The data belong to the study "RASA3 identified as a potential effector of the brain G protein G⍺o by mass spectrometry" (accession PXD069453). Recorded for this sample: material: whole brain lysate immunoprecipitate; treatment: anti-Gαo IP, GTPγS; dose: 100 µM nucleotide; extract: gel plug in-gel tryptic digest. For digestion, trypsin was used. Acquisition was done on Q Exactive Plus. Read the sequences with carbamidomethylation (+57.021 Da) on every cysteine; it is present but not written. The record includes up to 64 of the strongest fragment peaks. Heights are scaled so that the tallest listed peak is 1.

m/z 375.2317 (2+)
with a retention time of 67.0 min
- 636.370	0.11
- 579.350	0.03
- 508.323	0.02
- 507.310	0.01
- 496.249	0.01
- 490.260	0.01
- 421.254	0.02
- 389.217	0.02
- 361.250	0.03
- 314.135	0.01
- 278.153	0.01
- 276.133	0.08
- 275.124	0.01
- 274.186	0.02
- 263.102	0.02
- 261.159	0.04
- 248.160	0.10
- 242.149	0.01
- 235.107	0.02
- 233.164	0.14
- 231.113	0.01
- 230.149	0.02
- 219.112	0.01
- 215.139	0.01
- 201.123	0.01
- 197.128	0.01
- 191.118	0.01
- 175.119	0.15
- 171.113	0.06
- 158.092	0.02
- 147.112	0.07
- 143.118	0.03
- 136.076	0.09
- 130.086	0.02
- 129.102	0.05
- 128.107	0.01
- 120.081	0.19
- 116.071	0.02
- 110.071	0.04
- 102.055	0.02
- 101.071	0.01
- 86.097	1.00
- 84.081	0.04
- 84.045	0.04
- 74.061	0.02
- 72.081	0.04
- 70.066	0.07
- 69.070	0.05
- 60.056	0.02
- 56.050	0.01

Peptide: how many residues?
It contains 7 residues.

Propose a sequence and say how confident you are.
LGAFITK - very high

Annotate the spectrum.
147.112 y1; 248.160 y2; 579.350 y5; 636.370 y6; 171.113 b2; 242.149 b3; 389.217 b4; 129.102 y1-H2O; 130.086 y1-NH3; 230.149 y2-H2O; 143.118 a2; 191.118 internal-AF-CO; 197.128 internal-IT-H2O; 215.139 internal-IT; 219.112 internal-AF; 233.164 internal-FI-CO; 261.159 internal-FI; 276.133 internal-GAF; 74.061 Imm-T; 84.081 Imm-K-NH3; 86.097 Imm-L/I; 120.081 Imm-F

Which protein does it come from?
Regulating synaptic membrane exocytosis protein 1 (Rims1, Q99NE5), residues 466 to 472.